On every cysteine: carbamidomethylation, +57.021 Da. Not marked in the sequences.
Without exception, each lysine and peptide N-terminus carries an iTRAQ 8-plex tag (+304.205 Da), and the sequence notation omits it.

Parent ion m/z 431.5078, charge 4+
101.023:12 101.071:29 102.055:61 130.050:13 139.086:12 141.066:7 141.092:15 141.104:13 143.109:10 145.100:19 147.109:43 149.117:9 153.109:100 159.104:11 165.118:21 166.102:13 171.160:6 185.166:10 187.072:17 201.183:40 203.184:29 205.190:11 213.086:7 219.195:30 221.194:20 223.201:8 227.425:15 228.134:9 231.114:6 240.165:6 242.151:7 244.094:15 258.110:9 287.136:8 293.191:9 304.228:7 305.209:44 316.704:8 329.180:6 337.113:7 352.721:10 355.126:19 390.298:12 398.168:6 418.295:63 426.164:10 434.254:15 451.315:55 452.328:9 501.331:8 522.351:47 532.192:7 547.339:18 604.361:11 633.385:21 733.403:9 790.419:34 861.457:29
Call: IEGEGAVLQAK
Chance of being right: 99%
Next best: none close
Elemental formula: C62[13C]14H131N19[15N]2O23
Monoisotopic mass: 1722.0137 Da
Mass error: -6.7 ppm
Matched intensity: 42%
Cleavages seen: 8 of 10
Taxon: Capra hircus
Precursor neutral mass: 1722.002 Da
Stretches of unproven order: V7-Q9
Labelled peaks:
  101.07 immonium Q
  102.06 immonium E
  228.13 internal GAV
  244.09 internal GEG
  258.11 internal EGA
  305.21 cleaved tag
  390.30 a1
  418.30 b1
  451.32 y1
  522.35 y2
  547.34 b2
  604.36 b3
  633.39 y3-NH3
  733.40 b4
  790.42 b5
  861.46 b6

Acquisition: The specimen is from Capra hircus. Recorded for this sample: strain: Anhui white goat; material: ovary; itraq mix: prepubertal and pubertal ovaries. Proteolytic enzyme: trypsin. MS/MS acquired on Q Exactive HF.